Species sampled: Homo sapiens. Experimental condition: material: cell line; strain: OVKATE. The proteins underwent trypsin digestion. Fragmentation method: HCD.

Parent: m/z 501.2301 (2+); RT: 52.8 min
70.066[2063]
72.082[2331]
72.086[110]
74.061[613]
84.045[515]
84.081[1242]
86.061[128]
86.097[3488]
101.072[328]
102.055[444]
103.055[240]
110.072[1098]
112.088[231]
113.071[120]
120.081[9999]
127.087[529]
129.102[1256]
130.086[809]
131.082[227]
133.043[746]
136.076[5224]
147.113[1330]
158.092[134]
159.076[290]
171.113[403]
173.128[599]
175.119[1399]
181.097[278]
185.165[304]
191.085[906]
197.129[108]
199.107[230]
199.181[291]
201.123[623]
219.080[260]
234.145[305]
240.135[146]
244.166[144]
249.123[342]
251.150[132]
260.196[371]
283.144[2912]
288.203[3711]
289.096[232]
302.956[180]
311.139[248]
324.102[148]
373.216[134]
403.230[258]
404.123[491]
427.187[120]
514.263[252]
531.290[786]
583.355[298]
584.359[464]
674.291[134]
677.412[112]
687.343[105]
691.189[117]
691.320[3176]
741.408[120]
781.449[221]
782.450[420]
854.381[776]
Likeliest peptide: FYC[Carbamidomethyl]QDIR
Match confidence: 99%
Modifications: carbamidomethylation on C3
Elemental formula: C44H64N12O13S
Calculated monoisotopic mass: 1000.4437 Da
Precursor error: +2.0 ppm
Intensity explained: 63%
Cleavages seen: 6 of 6
From protein: SH3 domain-containing YSC84-like protein 1 (SH3YL1, Q96HL8)
Taxon: Homo sapiens
Neutral mass: 1000.446 Da
Order not shown by the fragments: none
Interpreted peaks: 175.119 = y1; 288.203 = y2; 403.230 = y3; 531.290 = y4; 691.320 = y5; 854.381 = y6; 311.139 = b2; 158.092 = y1-NH3; 514.263 = y4-NH3; 674.291 = y5-NH3; 283.144 = a2; 289.096 = int. C[Carbamidomethyl]Q; 324.102 = int. YC[Carbamidomethyl]; 404.123 = int. C[Carbamidomethyl]QD; 84.045 = Q-NH3 immonium; 86.097 = L/I immonium; 101.072 = Q immonium; 112.088 = R-NH3 immonium; 120.081 = F immonium; 133.043 = C(cam) immonium; 136.076 = Y immonium